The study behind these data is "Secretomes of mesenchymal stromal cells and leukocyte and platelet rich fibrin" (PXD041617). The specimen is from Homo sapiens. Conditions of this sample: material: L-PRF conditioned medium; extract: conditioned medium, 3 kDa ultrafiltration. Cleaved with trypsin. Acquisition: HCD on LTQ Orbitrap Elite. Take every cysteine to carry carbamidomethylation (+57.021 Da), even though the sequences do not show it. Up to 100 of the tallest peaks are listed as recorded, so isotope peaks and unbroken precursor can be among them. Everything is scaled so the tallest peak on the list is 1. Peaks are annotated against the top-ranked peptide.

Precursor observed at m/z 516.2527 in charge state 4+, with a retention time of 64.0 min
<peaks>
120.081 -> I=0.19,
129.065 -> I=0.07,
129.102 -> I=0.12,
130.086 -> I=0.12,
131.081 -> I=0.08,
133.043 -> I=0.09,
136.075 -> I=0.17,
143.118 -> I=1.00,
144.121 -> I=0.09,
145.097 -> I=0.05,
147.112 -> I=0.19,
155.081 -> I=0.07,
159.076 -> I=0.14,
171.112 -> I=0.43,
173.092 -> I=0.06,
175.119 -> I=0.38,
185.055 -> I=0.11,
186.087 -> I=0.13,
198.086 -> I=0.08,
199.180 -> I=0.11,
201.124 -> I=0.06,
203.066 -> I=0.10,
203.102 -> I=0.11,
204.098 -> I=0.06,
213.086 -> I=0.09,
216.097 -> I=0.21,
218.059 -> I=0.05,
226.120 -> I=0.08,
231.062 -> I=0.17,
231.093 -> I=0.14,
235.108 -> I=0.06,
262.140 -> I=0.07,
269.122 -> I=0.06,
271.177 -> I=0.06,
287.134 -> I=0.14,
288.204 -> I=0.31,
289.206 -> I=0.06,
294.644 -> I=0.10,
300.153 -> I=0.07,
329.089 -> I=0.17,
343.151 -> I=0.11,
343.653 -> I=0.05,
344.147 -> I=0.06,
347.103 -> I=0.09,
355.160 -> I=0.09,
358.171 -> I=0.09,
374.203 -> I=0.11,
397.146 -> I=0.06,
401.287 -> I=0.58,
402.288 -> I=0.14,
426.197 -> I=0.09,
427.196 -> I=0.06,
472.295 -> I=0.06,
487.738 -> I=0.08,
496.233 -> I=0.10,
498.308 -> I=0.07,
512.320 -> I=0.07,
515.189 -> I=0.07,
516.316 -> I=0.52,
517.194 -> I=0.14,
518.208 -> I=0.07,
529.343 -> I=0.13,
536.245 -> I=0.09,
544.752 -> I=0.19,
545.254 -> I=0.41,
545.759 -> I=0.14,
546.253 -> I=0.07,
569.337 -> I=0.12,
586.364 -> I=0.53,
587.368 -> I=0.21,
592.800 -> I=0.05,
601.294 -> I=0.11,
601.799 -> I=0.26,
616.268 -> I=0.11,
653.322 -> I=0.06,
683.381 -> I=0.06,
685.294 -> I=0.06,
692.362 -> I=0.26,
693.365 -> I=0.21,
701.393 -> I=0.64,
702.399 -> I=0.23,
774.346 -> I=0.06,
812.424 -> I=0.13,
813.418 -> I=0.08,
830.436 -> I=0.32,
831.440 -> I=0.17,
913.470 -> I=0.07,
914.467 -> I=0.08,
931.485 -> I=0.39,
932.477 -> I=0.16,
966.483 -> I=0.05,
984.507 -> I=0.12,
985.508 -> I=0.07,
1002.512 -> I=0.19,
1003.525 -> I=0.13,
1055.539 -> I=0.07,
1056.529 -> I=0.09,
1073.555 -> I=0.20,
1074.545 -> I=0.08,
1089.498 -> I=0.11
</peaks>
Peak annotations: 175.119 y_1 | 288.204 y_2 | 401.287 y_3 | 529.343 y_4 | 586.364 y_5 | 701.393 y_6 | 830.436 y_7 | 931.485 y_8 | 1002.512 y_9 | 1073.555 y_10 | 171.112 b_2 | 300.153 b_3 | 616.268 b_6 | 774.346 b_8 | 271.177 y_2-NH3 | 512.320 y_4-NH3 | 569.337 y_5-NH3 | 683.381 y_6-H2O | 812.424 y_7-H2O | 913.470 y_8-H2O | 914.467 y_8-NH3 | 984.507 y_9-H2O | 1055.539 y_10-H2O | 1056.529 y_10-NH3 | 592.800 y_11-NH3++ | 685.294 b_7-H2O | 143.118 a_2 | 131.081 internal-SA-CO | 145.097 internal-AT-CO | 155.081 internal-AT-H2O | 159.076 internal-SA | 173.092 internal-AT | 186.087 internal-GQ | 198.086 internal-SQ-H2O | 216.097 internal-SQ | 218.059 internal-GC | 269.122 internal-ASQ-H2O | 287.134 internal-ASQ | 329.089 internal-EGC-H2O | 347.103 internal-EGC | 358.171 internal-ASQA | 133.043 immonium C(cam) | 144.121 a_2 isotope | 289.206 y_2 isotope | 402.288 y_3 isotope | 587.368 y_5 isotope | 702.399 y_6 isotope | 831.440 y_7 isotope | 985.508 y_9-H2O isotope
Sequence: AVEGCVSASQAATEDGQLLR [confident, 99%]
Modified residues: only the fixed ones | Formula: C83H140N26O33S | Calculated mass: 2060.9797 Da | Mass error: +1.0 ppm | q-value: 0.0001 | Species: Homo sapiens